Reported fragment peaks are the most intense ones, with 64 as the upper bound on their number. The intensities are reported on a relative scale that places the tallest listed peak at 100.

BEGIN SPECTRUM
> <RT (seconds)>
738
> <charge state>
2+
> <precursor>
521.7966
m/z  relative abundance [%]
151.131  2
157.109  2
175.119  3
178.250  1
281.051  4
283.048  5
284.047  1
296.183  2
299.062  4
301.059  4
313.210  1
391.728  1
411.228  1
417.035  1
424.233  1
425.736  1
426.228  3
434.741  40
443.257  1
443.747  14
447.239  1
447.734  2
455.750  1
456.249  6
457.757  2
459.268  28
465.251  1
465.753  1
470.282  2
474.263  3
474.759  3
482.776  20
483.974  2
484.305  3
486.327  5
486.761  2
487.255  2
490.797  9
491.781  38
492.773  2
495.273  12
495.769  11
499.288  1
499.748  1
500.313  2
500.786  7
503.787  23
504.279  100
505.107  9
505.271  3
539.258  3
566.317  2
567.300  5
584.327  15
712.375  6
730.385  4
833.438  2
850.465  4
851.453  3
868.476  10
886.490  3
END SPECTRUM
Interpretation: RRVGDGVQR 99%
Modified residues: none; Chemical formula: C41H75N19O13; Precursor error: -0.5 ppm; Matched intensity: 32%; Cleavages seen: 4 of 8; Taxon: Homo sapiens; Observed mass: 1041.579 Da; Order not fixed by the main ion series: V3-D5, G6-Q8
Ion assignments:
434.74: b8++
459.27: y4
584.33: b5
443.75: y8++
868.48: b8
712.38: y7-H2O
567.30: b5-NH3
850.47: b8-H2O
730.39: y7
851.45: b8-NH3
175.12: y1
426.23: b8-NH3++
886.49: y8
296.18: b2-NH3
157.11: y1-H2O
566.32: b5-H2O
313.21: b2
425.74: b8-H2O++

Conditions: Taxonomy: Homo sapiens. A protease was not used on the sample before the peptides were measured. Spectra were acquired by CID fragmentation.